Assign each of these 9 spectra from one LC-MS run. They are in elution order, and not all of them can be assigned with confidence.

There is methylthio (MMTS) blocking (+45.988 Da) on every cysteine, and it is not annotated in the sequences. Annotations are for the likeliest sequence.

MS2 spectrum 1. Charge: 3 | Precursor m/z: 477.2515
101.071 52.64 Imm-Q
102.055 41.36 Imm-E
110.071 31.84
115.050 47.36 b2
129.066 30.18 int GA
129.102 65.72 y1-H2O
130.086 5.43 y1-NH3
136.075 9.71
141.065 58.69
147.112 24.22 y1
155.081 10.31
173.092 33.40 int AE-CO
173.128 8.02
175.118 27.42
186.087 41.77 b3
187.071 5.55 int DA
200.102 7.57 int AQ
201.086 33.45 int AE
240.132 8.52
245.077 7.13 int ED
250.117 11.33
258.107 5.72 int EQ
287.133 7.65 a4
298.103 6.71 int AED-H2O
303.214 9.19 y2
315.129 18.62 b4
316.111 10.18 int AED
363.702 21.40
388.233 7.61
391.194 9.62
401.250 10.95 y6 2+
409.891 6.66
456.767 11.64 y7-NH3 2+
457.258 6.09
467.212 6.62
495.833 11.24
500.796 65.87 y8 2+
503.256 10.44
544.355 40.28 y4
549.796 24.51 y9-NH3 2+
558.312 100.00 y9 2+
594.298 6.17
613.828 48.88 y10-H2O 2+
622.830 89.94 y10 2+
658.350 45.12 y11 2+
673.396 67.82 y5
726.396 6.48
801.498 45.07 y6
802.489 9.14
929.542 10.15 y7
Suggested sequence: GGAEDAQKEQIRK (prob. 0.99)
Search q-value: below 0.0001

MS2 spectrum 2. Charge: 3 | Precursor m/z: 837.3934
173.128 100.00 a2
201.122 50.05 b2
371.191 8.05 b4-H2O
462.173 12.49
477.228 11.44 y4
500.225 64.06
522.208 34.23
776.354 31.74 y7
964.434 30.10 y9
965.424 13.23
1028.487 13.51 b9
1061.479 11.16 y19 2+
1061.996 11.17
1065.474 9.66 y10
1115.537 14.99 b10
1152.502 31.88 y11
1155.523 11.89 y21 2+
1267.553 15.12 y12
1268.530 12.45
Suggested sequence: SLSTPQREESKDSTSTGNQSNEK (prob. 0.90)
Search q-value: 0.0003

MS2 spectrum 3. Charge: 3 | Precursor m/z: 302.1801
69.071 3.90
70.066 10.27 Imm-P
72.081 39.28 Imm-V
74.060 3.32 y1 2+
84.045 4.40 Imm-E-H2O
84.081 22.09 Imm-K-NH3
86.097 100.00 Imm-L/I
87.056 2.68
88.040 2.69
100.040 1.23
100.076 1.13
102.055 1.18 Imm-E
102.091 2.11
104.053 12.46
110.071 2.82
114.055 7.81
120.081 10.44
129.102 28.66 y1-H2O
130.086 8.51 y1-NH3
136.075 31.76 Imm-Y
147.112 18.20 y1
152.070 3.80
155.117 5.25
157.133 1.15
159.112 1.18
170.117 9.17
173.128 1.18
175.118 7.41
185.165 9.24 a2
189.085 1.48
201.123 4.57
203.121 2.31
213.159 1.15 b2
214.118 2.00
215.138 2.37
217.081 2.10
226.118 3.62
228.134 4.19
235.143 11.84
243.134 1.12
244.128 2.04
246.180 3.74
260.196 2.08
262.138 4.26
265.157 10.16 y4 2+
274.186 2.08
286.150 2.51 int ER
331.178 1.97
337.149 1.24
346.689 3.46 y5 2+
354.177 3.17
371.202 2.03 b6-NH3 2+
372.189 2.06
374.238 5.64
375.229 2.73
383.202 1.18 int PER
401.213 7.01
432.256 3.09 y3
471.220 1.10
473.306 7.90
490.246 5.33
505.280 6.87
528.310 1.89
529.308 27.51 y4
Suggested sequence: LVYPERK (prob. 0.90)
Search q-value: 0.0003

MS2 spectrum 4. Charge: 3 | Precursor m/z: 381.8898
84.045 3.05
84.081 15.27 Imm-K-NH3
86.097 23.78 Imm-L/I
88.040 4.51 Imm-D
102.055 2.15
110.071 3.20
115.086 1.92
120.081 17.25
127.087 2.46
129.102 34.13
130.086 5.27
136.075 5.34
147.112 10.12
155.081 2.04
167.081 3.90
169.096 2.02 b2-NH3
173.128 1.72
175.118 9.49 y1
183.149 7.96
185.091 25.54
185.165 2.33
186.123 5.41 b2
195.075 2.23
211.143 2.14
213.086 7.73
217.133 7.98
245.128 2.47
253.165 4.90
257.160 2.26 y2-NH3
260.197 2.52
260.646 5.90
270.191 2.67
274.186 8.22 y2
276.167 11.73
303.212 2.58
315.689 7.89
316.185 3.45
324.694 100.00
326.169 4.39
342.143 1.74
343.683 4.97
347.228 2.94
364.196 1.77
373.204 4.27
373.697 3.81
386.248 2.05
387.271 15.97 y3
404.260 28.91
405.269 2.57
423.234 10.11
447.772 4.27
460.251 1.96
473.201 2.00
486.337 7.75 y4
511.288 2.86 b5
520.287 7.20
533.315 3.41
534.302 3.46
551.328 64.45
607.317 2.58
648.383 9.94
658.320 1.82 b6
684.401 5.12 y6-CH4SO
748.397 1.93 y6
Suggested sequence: GKPIDM[Oxidation]VIVR (prob. 0.90)
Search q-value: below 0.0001

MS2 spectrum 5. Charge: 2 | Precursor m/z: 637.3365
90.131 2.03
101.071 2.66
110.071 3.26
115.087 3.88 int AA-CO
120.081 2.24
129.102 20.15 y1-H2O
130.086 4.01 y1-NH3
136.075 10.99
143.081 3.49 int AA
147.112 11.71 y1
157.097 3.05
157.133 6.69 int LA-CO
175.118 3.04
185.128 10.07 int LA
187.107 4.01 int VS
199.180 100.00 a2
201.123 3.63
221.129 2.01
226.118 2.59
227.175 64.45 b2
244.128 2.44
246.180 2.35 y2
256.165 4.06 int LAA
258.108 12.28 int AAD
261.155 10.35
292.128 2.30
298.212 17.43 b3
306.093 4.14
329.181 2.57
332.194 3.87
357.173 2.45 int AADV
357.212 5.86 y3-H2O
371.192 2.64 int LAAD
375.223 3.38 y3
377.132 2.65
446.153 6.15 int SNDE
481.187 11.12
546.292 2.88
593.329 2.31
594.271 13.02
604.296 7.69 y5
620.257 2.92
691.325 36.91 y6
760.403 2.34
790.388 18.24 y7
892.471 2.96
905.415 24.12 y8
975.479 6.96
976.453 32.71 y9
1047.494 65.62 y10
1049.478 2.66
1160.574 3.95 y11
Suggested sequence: LLAADVSNDEVK (prob. 0.99)
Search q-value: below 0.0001

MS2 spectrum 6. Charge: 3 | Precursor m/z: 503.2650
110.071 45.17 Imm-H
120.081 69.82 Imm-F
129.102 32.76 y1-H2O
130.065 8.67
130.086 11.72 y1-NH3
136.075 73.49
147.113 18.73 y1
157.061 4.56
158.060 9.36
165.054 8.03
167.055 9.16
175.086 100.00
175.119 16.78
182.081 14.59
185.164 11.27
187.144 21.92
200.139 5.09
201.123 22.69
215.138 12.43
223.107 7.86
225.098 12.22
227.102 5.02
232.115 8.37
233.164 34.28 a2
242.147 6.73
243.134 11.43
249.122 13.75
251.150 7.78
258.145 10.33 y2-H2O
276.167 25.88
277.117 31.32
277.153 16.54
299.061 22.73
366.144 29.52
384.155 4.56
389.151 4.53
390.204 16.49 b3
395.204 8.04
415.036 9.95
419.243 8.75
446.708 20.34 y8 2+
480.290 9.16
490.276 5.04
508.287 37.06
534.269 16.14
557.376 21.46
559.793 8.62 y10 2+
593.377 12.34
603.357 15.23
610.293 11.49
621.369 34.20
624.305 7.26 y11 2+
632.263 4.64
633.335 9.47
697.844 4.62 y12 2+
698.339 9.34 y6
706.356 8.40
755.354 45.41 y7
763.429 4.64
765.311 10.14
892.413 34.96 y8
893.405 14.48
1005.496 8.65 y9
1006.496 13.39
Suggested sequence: IFELIHGFTSSEK (prob. 0.99)
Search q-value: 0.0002

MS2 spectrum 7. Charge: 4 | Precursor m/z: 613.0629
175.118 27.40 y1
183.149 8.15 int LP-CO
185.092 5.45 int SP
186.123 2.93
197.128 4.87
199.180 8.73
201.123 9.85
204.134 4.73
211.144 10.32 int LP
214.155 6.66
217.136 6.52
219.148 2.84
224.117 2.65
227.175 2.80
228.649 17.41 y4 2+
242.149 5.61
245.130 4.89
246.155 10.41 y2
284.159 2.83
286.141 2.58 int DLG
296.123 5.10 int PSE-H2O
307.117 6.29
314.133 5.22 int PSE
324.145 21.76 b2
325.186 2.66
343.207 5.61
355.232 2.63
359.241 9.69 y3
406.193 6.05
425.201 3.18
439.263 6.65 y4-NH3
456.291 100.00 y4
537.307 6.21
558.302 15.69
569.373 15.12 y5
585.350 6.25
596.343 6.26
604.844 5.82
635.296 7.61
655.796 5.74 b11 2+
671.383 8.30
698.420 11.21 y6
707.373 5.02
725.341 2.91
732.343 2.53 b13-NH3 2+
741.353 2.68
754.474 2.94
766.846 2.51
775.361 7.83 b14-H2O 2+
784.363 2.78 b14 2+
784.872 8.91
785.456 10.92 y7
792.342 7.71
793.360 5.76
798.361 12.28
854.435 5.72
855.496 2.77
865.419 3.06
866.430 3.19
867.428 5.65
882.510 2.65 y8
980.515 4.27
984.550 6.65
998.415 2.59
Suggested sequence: WHNSFTTAHLDLGSPSELPIAR (prob. 0.90)
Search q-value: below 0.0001

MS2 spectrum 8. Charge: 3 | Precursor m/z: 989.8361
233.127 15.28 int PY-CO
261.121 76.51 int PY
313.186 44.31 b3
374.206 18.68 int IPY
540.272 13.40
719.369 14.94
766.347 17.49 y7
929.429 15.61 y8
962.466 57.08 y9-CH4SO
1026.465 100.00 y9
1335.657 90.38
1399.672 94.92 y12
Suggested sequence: ALQLTQQTNIENTIPYIPYVGM[Oxidation]SSNR (prob. 0.60); alternatively something unlisted (prob. 0.40)

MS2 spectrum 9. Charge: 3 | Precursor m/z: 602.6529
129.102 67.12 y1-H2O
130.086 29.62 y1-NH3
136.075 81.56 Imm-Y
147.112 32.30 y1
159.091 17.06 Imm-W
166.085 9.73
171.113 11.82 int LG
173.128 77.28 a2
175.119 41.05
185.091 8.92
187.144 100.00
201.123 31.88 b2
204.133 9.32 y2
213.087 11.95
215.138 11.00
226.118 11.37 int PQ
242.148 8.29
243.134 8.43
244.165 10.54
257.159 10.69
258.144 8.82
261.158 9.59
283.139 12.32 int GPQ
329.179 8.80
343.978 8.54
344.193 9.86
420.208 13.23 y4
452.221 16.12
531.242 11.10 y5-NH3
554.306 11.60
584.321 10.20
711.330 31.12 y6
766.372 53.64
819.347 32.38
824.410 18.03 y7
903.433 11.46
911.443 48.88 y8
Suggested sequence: SILGPQWLSLYQTDGK (prob. 0.90)
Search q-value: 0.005

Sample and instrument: Source organism: Saccharomyces cerevisiae. Sample conditions: material: whole cell lysate, affinity pulldown eluate; medium: YPD; time: mid-exponential phase. Protein digestion was performed with trypsin. The data come from Q Exactive.